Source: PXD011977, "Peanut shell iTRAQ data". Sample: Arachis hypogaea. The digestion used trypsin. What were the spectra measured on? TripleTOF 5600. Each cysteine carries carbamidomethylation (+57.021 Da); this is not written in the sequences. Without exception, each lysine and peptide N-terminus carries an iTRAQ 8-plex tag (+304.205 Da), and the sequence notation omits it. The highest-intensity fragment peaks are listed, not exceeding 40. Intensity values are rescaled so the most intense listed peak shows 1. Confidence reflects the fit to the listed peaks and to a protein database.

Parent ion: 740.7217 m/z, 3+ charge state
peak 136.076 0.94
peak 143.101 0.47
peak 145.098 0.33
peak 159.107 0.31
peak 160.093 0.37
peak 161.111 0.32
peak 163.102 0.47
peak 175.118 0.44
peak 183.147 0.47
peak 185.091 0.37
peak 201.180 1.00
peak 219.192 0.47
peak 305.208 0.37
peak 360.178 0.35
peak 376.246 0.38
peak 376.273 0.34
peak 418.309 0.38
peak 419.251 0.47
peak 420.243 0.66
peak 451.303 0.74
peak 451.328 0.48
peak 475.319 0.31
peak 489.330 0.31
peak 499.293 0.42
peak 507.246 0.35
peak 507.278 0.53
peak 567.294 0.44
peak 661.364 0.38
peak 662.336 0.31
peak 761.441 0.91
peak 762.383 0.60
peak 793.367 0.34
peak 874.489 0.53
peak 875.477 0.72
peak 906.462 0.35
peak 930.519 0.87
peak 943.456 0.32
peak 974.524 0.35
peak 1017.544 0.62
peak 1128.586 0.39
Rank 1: DSPTGIVTQSPSIMDLVR
Probability: 0.90
Modifications: only the fixed ones | Intensity explained: 25% | Bonds covered: 7 of 17 | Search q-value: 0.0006 | From protein: Phytochrome (phyB, A0A109NWZ2) | Organism: Arachis hypogaea | Neutral mass: 2219.143 Da
Annotated peaks:
y1	175.118
b1	420.243
b2	507.278
b5	762.383
b6	875.477
y8	930.519
y9	1017.544
y10-NH3	1128.586